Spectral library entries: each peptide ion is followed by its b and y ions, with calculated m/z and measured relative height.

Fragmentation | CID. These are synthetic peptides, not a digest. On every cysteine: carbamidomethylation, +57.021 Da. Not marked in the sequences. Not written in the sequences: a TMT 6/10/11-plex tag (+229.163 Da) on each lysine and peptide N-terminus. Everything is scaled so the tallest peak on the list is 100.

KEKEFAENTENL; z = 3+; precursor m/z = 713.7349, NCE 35
601.889|14 "b4 2+"
675.423|27 "b5 2+"
775.463|32 "b7 2+"
832.485|36 "b8 2+"
883.009|23 "b9 2+"
947.530|100 "b10 2+"
1004.551|45 "b11 2+"

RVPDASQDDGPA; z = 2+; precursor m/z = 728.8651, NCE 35
386.271|2 "b1"
485.340|2 "b2"
492.277|2 "b7 2+"
549.791|36 "b8 2+"
607.304|100 "b9 2+"
635.815|6 "b10 2+"
684.341|4 "b11 2+"
689.274|1 "y7"
697.419|15 "b4"
760.311|2 "y8"
768.457|2 "b5"
972.391|2 "y10"
983.547|1 "b7"
1098.574|1 "b8"
1213.601|1 "b9"
1270.623|1 "b10"

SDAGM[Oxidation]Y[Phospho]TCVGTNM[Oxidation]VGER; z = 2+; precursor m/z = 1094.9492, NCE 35
317.202|4 "b1"
361.183|8 "y3"
432.229|100 "b2"
460.251|15 "y4"
489.737|6 "y9 2+"
503.266|18 "b3"
560.288|9 "b4"
569.753|4 "y10 2+"
607.287|6 "y5"
707.323|8 "b5"
721.330|16 "y6"
741.791|6 "y12 2+"
815.309|26 "y13 2+"
822.377|12 "y7"
843.820|2 "y14 2+"
879.399|47 "y8"
936.852|4 "y16 2+"
950.353|17 "b6"
978.467|15 "y9"
1051.401|36 "b7"
1138.498|10 "y10"
1211.431|15 "b8"
1239.546|12 "y11"
1310.500|40 "b9"
1367.521|7 "b10"
1468.569|4 "b11"
1482.575|6 "y12"
1582.612|7 "b12"
1629.611|10 "y13"
1686.632|18 "y14"
1729.647|3 "b13"
1757.669|42 "y15"
1828.715|8 "b14"
1872.696|5 "y16"
1885.737|3 "b15"